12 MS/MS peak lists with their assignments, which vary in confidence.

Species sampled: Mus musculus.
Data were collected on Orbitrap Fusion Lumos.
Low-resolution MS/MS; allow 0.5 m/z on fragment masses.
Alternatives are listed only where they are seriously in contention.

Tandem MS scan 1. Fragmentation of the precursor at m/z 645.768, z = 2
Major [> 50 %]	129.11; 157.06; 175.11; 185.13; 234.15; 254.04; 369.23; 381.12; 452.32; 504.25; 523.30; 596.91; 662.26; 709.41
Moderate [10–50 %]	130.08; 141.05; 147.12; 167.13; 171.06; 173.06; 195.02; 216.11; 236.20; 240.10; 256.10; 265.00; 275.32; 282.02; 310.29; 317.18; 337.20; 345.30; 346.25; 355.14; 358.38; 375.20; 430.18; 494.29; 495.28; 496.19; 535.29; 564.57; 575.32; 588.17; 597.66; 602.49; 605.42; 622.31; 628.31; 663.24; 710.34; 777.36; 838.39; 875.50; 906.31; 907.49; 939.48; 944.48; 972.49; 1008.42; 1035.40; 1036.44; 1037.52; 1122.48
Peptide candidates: {"SPS(ph)TESQLM(ox)SK": "80%", "S(ph)PSTESQLM(ox)SK": "15%", "SPST(ph)ESQLM(ox)SK": "5%"}
Protein: Beta-adducin (Add2, Q9QYB8) | Taxon: Mus musculus
Assigned peaks (first sequence):
y(1)-18	129.11
y(1)	147.12
a(2)	157.06
b(2)-18	167.13
b(2)	185.13
y(2)	234.15
b(3)-98	254.04
b(4)-98	355.14
y(3)	381.12
y(4)	494.29
prec-98^2	596.91
y(10)^2	602.49
y(5)	622.31
y(6)	709.41
y(6) 13C	710.34
y(7)	838.39
y(8)	939.48
y(9)-98	1008.42

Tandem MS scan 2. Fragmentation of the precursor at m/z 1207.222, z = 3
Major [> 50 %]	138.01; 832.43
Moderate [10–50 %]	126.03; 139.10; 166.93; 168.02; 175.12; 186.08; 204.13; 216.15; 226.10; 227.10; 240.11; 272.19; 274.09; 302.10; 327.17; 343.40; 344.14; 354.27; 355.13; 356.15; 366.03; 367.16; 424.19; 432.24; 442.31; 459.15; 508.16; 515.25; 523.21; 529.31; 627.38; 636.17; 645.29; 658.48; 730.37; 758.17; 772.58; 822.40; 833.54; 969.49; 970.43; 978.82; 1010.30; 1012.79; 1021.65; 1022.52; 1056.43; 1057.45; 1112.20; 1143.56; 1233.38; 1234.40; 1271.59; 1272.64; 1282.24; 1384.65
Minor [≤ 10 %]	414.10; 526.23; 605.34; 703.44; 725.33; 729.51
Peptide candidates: {"SQQDEGIVTVPQES(ph)PTASSLTLQSSHPTSDQER": "65%", "SQQDEGIVTVPQESPTASS(ph)LTLQSSHPTSDQER": "10%", "SQQDEGIVTVPQESPTAS(ph)SLTLQSSHPTSDQER": "10%", "SQQDEGIVTVPQESPTASSLT(ph)LQSSHPTSDQER": "5%"}
Protein: NAC-alpha domain-containing protein 1 (Nacad, Q5SWP3) | Taxon: Mus musculus
Assigned peaks (first sequence):
y(1)	175.12
b(2)	216.15
b(3)-17	327.17
b(3)	344.14
y(3)	432.24
b(4)	459.15
b(6)	645.29
a(7)	730.37
y(7)	832.43
y(7) 13C	833.54
y(8)	969.49
y(8) 13C	970.43
y(19)^2	1021.65
y(9)	1056.43
b(10)	1057.45
y(10)	1143.56
y(22)^2 or y(23)-98^2	1233.38
y(11)	1271.59
y(11) 13C	1272.64
y(23)^2	1282.24
y(12)	1384.65

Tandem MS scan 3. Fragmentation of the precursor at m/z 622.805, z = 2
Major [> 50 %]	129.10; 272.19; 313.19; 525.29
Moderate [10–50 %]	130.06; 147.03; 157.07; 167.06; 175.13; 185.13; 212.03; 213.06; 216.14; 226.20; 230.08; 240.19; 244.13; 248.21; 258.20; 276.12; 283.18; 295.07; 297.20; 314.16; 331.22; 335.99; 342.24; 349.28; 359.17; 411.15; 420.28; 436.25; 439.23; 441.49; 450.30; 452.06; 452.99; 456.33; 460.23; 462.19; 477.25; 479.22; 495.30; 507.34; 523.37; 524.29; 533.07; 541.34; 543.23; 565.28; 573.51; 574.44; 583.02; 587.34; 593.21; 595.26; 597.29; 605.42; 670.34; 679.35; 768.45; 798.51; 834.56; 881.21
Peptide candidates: {"RSS(ph)PIFQTTK": "90%", "RS(ph)SPIFQTTK": "10%"}
Theoretical neutral mass: 1243.5962 Da | Protein: Nuclear factor of activated T-cells 5 (Nfat5, Q9WV30) | Taxon: Mus musculus
Assigned peaks (first sequence):
a(1) or y(1)-18	129.10
y(1)	147.03
a(2)	216.14
b(2)-18	226.20
b(2)	244.13
y(2)	248.21
b(3)-98	313.19
y(3)-18	331.22
y(3)	349.28
b(3)	411.15
y(4)	477.25
b(5)-98	523.37
prec-98^2	573.51
b(6)-98	670.34
b(6)	768.45
b(7)-98	798.51
y(7)	834.56

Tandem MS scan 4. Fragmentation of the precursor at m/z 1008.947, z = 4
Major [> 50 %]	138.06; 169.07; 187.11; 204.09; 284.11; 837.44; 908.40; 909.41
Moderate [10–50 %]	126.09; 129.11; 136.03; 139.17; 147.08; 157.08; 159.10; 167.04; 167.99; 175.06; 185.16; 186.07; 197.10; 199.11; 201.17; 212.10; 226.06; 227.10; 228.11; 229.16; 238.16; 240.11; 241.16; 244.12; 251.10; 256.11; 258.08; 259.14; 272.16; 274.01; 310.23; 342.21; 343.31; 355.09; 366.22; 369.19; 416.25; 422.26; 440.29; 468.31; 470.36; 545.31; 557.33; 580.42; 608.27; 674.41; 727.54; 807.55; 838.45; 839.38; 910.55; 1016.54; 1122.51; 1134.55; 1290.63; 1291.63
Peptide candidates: unassigned

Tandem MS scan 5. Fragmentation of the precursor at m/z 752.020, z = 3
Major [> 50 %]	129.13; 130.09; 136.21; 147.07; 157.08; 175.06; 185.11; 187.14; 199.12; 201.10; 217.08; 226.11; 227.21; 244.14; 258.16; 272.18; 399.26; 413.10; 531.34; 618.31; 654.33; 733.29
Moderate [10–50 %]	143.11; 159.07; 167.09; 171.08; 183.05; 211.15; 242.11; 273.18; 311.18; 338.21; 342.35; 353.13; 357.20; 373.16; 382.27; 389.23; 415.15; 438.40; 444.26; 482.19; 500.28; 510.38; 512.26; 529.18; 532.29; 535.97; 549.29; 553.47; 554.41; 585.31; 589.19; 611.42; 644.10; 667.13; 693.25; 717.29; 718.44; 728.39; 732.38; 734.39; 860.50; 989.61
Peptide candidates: {"IPISTFS(ph)PPSSAEQNSSATPR": "60%", "IPISTFSPPS(ph)SAEQNSSATPR": "10%", "IPIS(ph)TFSPPSSAEQNSSATPR": "10%", "IPIST(ph)FSPPSSAEQNSSATPR": "10%"}
Protein: Activating transcription factor 7-interacting protein 1 (Atf7ip, Q7TT18) | Taxon: Mus musculus
Assigned peaks (first sequence):
y(1)	175.06
a(2)	183.05
b(2)	211.15
y(2)	272.18
y(3)	373.16
y(4)	444.26
b(5)	512.26
y(5)	531.34
b(10)^2	554.41
y(6)	618.31
y(7)	732.38
y(8)	860.50
y(9)	989.61

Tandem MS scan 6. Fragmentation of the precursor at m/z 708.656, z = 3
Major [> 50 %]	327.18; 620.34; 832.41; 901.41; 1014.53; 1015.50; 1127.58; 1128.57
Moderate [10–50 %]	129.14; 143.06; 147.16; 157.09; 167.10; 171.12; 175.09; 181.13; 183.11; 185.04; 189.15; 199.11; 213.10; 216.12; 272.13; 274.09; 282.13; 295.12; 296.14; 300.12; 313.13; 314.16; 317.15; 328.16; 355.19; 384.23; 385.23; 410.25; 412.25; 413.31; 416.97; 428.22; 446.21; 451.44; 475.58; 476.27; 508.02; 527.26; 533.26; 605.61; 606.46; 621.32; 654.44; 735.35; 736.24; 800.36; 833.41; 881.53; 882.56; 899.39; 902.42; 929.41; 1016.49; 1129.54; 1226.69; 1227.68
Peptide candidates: no reliable match

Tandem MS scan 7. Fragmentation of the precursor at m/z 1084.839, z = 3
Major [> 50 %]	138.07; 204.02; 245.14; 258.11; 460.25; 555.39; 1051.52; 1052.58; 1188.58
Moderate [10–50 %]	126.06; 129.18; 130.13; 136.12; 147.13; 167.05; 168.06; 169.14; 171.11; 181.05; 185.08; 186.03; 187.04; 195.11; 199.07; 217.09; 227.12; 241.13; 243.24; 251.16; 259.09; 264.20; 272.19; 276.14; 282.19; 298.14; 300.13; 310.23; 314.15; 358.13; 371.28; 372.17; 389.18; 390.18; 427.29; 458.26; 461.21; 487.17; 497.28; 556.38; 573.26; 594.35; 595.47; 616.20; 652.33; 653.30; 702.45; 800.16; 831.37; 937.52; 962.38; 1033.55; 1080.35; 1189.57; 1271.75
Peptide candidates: unidentified

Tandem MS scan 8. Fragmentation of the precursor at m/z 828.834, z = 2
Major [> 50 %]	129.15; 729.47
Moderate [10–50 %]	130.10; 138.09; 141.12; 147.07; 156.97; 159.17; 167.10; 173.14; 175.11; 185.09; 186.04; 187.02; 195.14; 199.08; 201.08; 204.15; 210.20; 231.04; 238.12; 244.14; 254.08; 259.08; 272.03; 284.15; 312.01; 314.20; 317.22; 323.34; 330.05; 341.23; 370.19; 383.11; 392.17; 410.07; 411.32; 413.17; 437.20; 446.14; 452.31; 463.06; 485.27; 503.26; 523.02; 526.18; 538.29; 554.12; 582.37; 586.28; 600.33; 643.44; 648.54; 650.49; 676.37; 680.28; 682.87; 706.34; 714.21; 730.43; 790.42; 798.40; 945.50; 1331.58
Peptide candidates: {"GT(ph)PSSSDSEPEGELGK": "30%", "GTPSSS(ph)DSEPEGELGK": "25%", "GTPSS(ph)SDSEPEGELGK": "20%", "GTPS(ph)SSDSEPEGELGK": "15%"}
Protein: Hepatoma-derived growth factor-related protein 2 (Hdgfl2, Q3UMU9) | Taxon: Mus musculus
Assigned peaks (first sequence):
y(1)-18	129.15
b(2)-98	141.12
y(1)	147.07
y(2)-18	186.04
y(2)	204.15
b(3)-98	238.12
y(3)	317.22
y(4)	446.14
y(5)-18	485.27
y(5)	503.26
y(7)	729.47
y(7) 13C	730.43
y(9)	945.50

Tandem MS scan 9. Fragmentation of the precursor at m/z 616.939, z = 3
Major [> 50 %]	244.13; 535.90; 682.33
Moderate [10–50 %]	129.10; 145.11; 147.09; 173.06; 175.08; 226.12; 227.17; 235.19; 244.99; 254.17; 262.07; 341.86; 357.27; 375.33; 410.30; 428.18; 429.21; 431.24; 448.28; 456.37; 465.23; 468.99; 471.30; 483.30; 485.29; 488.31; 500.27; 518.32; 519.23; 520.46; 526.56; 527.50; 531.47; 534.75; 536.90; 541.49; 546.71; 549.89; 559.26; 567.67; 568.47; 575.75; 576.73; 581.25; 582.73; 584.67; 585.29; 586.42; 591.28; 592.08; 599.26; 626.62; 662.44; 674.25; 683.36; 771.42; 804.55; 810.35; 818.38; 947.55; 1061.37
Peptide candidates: {"AASS(ph)EAAPHHQPPPESR": "55%", "AAS(ph)SEAAPHHQPPPESR": "45%"}
Protein: Striated muscle-specific serine/threonine-protein kinase (Speg, Q62407) | Taxon: Mus musculus
Assigned peaks (first sequence):
y(1)	175.08
y(2)-18	244.13
y(2)	262.07
y(6)^2	341.86
b(5)-98	428.18
y(8)-18^2	465.23
b(10)-98^2	471.30
y(4)	488.31
y(5)	585.29
y(5) 13C	586.42
y(10)^2	591.28
y(12)^2	662.44
y(6)	682.33
y(6) 13C	683.36
y(7)	810.35
y(8)	947.55

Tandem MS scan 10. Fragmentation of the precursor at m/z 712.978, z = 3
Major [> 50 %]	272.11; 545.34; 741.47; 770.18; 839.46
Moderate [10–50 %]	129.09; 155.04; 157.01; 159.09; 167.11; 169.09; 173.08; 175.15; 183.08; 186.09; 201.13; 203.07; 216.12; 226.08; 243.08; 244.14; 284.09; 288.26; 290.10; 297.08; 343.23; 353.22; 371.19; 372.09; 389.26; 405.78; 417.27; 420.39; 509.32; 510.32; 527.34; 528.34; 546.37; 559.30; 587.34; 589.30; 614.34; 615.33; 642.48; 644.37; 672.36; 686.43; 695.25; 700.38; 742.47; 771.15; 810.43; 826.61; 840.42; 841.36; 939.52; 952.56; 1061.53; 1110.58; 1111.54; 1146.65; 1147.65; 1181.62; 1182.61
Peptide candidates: {"EAENTANQAGNES(ph)PVQELR": "99%"}
Theoretical neutral mass: 2135.9121 Da | Protein: WD repeat-containing protein 44 (Wdr44, Q6NVE8) | Taxon: Mus musculus
Assigned peaks:
a(2)	173.08
y(1)	175.15
b(2)-18	183.08
b(2)	201.13
y(2)	288.26
y(6)^2	371.19
y(7)-98^2	405.78
y(3)	417.27
y(4)	545.34
y(5)	644.37
y(6)	741.47
y(6) 13C	742.47
y(7)-98	810.43
y(8)-98	939.52
y(10)-98	1110.58
y(10)-98 13C	1111.54
y(11)-98	1181.62
y(11)-98 13C	1182.61

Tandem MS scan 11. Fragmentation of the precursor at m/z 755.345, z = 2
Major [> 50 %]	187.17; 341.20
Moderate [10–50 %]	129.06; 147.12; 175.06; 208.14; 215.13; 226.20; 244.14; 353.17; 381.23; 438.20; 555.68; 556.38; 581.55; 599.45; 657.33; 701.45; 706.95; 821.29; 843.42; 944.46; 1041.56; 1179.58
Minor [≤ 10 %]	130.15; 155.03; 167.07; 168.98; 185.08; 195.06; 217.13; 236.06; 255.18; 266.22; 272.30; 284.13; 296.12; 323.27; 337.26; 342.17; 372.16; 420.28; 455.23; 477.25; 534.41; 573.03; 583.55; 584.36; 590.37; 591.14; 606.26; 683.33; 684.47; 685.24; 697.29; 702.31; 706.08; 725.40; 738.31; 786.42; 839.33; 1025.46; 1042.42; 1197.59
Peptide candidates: {"TLSS(ph)PTGTETNPPK": "80%", "TLS(ph)SPTGTETNPPK": "15%"}
Protein: Cordon-bleu protein-like 1 (Cobll1, Q3UMF0) | Taxon: Mus musculus
Assigned peaks (first sequence):
y(1)-18	129.06
y(1)	147.12
a(2)	187.17
b(2)	215.13
y(2)-18	226.20
y(2)	244.14
b(3)-18	284.13
y(3)-18	323.27
y(3)	341.20
y(4)-17	438.20
y(4)	455.23
y(5)	556.38
y(12)-98^2	599.45
y(6)	685.24
y(7)	786.42
y(8)	843.42
y(9)	944.46
y(10)	1041.56
y(10) 13C	1042.42
y(12)-98	1197.59

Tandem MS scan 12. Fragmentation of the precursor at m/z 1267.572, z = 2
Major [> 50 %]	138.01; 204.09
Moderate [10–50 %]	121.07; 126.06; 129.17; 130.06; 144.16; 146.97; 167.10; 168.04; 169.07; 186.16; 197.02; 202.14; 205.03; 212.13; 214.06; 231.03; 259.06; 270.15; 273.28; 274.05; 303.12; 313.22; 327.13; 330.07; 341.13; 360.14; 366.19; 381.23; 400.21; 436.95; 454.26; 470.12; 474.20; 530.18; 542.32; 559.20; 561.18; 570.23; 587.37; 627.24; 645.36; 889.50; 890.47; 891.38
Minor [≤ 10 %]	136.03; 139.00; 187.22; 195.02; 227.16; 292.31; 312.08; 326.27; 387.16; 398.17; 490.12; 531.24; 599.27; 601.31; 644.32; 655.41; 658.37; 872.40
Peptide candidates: unknown